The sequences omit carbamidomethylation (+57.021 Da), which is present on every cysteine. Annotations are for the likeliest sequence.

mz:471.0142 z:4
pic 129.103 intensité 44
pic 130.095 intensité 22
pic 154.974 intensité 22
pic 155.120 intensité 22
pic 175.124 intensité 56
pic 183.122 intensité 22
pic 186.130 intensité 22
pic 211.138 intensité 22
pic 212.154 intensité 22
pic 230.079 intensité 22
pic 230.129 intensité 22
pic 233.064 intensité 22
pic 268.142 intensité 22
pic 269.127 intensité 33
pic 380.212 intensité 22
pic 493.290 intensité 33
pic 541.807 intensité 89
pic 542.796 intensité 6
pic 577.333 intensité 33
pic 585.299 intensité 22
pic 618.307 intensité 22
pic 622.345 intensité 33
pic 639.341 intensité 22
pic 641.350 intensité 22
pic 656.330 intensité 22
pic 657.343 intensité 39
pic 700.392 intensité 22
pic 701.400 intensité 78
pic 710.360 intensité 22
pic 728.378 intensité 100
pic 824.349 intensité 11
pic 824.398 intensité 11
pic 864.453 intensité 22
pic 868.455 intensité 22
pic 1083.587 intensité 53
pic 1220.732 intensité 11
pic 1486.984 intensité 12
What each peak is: 493.29 y8²⁺, 541.81 y9²⁺, 577.33 y10²⁺, 639.34 b13²⁺, 641.35 y12²⁺, 701.40 y6, 728.38 y14²⁺, 868.46 y17-NH3²⁺
Candidate: KPLSSSGAAPQRPISTQR - 90%
Modifications: none
Precursor error: +2.6 ppm
Bond coverage: 7 of 17
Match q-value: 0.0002
Organism: Oryctolagus cuniculus
Precursor neutral mass: 1880.028 Da
Order not fixed by the main ion series: K1-S4, G7-A8, Q11-R12, I14-R18

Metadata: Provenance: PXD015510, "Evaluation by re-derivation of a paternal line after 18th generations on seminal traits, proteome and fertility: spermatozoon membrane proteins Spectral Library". This sample is of Oryctolagus cuniculus cuniculus origin. The study asks whether 18 generations of selection for daily growth in a paternal rabbit line changed seminal traits, seminal plasma and sperm proteome, and fertility, comparing two groups re-derived from vitrified embryos. This dataset is the spectral library for spermatozoon membrane proteins, built from a pool of all membrane samples. Experimental condition: strain: paternal line R; material: spermatozoa. For digestion, trypsin was used. Instrument for these spectra: TripleTOF 5600.